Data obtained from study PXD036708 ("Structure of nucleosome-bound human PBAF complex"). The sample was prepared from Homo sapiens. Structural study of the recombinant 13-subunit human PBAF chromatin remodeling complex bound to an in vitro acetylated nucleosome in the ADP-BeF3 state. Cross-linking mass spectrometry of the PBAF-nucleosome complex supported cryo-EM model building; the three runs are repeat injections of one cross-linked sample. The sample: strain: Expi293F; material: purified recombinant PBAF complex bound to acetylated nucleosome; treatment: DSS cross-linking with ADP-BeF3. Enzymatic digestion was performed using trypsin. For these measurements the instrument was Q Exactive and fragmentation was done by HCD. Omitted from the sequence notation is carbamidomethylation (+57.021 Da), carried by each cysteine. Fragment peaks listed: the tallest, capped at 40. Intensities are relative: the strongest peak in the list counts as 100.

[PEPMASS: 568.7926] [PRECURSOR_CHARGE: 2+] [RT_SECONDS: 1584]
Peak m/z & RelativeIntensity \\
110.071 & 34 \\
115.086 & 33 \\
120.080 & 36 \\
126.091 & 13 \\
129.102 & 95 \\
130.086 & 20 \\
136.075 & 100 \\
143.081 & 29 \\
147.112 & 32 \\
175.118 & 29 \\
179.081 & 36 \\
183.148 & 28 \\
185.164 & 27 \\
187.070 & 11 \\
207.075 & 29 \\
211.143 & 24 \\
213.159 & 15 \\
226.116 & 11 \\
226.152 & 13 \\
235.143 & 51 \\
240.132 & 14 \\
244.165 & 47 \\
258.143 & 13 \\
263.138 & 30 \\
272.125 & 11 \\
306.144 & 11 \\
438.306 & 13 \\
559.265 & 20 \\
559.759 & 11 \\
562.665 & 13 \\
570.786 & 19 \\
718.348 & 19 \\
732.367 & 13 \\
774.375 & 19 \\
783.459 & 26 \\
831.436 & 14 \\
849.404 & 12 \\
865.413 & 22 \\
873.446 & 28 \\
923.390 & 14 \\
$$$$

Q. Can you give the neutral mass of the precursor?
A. 1135.571 Da, which is the difference m/z − 1.00728 multiplied by 2.

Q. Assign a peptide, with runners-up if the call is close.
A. [Carbamyl]-YVVACKEPK
Conf.: 90%
Close rivals: nothing close

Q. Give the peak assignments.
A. y1-H2O 129.102 | y1-NH3 130.086 | imm. Y 136.075 | y1 147.112 | a1 179.081 | b1 207.075 | y2-H2O 226.152 | y2 244.165 | b2 306.144 | y6 732.367 | y7 831.436

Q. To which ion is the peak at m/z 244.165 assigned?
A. m/z 244.165, ion y2, the last 2 residues (PK), charge 1+.

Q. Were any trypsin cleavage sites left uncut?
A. missed=1; after K6.